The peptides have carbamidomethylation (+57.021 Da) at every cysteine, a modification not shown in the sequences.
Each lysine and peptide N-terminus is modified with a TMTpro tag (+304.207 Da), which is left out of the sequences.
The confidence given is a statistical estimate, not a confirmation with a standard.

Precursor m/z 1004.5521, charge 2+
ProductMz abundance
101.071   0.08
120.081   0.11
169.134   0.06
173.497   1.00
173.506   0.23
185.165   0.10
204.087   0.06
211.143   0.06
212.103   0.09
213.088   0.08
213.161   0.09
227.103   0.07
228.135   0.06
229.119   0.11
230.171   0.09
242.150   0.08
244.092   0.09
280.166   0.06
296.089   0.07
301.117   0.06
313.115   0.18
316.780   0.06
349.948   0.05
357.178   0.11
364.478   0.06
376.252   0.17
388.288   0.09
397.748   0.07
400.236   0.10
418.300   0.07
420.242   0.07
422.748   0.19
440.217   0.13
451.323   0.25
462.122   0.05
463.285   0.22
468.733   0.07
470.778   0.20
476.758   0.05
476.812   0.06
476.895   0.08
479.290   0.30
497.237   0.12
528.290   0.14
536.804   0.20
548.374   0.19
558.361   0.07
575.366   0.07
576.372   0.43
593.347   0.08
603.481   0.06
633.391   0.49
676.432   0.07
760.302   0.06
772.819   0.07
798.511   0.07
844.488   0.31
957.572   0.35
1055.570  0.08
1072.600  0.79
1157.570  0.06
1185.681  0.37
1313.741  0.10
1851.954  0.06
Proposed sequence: ASLGPNLDLQDSVVLY
ID confidence: near certain, 99%
Modifications: only the fixed ones
Molecular formula: C84[13C]7H147N19[15N]2O29
Calculated mass: 2007.0849 Da
Mass error: +2.4 ppm
Explained intensity: 41%
Source protein: DNA excision repair protein ERCC-6-like (Ercc6l, Q8BHK9)
Protein positions: 875-890
Specificity: one end was not made by the enzyme
Residues the ladder does not order: P5-N6, D11-Y16
Fragment ions:
- 376.252: b1
- 463.285: b2
- 576.372: b3
- 633.391: b4
- 844.488: b6
- 957.572: b7
- 1072.600: b8
- 1185.681: b9
- 1313.741: b10
- 558.361: b3-H2O
- 1055.570: b8-NH3
- 548.374: a3
- 357.178: int. DLQ
- 440.217: int. PNLD
- 101.071: immonium Q

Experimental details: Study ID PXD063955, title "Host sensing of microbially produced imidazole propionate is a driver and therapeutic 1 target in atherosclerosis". Organism(s): Mus musculus. The proteins were cleaved with trypsin. Tandem mass spectra were obtained on Orbitrap Fusion by means of HCD fragmentation.